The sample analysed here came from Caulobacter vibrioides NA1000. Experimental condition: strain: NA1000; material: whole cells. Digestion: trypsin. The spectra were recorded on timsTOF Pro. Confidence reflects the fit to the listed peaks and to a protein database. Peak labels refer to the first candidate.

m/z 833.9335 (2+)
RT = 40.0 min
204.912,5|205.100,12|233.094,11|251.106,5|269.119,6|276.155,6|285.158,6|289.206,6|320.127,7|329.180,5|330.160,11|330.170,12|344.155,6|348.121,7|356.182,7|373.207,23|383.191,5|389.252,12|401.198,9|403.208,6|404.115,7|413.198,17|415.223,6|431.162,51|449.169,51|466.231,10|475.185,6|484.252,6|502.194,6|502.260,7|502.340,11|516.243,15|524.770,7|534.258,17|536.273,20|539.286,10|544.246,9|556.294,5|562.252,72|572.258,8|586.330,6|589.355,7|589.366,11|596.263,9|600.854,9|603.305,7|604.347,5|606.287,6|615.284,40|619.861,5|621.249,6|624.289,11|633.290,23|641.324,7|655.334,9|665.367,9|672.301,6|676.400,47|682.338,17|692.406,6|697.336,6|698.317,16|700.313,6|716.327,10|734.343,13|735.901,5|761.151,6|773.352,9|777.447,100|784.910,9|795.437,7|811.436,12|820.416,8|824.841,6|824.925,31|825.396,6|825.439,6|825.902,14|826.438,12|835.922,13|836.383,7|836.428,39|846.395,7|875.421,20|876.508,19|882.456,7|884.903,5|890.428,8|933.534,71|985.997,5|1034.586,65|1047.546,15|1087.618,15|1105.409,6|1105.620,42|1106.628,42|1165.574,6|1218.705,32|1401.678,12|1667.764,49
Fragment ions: y7 777.447; b5 562.252; y9 933.534; y10 1034.586; b4 449.169; b4-H2O 431.162; y6 676.400; y11 isotope 1106.628; y11 1105.620; b6-H2O 615.284; y12 1218.705; precursor-H2O^2+ 824.925; b6 633.290; y8 876.508; a5 534.258; y11-H2O 1087.618; b7 734.343; y3 389.252; a2 205.100; b2 233.094; y4 502.340; y5 589.366; b7-H2O 716.327; y13-H2O^2+ 665.367; y12-H2O^2+ 600.854; b5-H2O 544.246; b8-H2O 773.352; b9 890.428; b3 320.127; internal-MSE 348.121; internal-ATGV 329.180
Leading candidate: TMSEIATGVTSSLLTR - 99%
Modified residues: none; Calculated monoisotopic mass: 1665.8607 Da; Mass error: -5.0 ppm; Bonds covered: 12 of 15; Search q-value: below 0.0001; Protein's organism: Caulobacter vibrioides; Residues whose order the peaks leave open: T1-M2, L14-R16